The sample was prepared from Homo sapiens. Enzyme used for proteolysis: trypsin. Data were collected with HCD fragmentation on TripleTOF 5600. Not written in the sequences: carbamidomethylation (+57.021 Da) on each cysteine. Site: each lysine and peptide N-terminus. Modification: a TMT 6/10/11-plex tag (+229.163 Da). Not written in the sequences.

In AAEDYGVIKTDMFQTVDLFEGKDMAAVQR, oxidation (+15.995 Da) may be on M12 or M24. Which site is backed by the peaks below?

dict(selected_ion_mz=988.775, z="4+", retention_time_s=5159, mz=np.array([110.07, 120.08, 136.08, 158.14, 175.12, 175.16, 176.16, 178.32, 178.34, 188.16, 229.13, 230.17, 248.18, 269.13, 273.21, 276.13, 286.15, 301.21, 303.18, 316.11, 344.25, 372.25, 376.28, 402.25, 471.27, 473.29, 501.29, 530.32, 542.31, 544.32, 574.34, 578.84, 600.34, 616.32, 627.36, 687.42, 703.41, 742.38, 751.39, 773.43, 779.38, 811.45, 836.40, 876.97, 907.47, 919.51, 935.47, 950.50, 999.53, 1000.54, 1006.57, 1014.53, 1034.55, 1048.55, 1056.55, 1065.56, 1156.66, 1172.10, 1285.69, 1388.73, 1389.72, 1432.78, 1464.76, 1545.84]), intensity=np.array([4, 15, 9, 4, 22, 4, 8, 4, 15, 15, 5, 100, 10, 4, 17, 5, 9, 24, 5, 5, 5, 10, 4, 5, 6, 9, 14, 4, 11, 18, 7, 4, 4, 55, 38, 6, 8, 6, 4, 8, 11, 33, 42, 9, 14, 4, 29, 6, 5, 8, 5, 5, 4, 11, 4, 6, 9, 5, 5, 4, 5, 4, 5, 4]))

The modification sits at M24, so the peptide is AAEDYGVIKTDMFQTVDLFEGKDM[Oxidation]AAVQR. The assignment to M24 agrees with b12++ at 876.97, b13++ at 950.50 and b17++ at 1172.10, while the assignment to M12 does not.

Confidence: probable
Ion assignments: {"175.12": "y1 +R", "303.18": "y2 +Q", "402.25": "y3 +V", "544.32": "y5 +AA", "301.21": "b1 +A", "372.25": "b2 +A", "501.29": "b3 +E", "616.32": "b4 +D", "779.38": "b5 +Y", "836.40": "b6 +G", "935.47": "b7 +V", "1048.55": "b8 +I", "703.41": "b9++ +K", "811.45": "b11++ +TD", "876.97": "b12++ +M", "950.50": "b13++ +F", "1014.53": "b14++ +Q", "1172.10": "b17++ +TVD", "286.15": "y2-NH3", "627.36": "y6-CH4SO", "742.38": "y7-CH4SO", "1156.66": "y9-CH4SO", "1432.78": "y11-CH4SO", "1056.55": "b15-NH3++", "273.21": "a1", "344.25": "a2", "751.39": "a5", "907.47": "a7", "276.13": "FQ internal", "316.11": "AED internal", "473.29": "KD internal", "574.34": "KTD internal", "687.42": "IKTD internal", "120.08": "immonium F", "136.08": "immonium Y", "230.17": "intact tag"}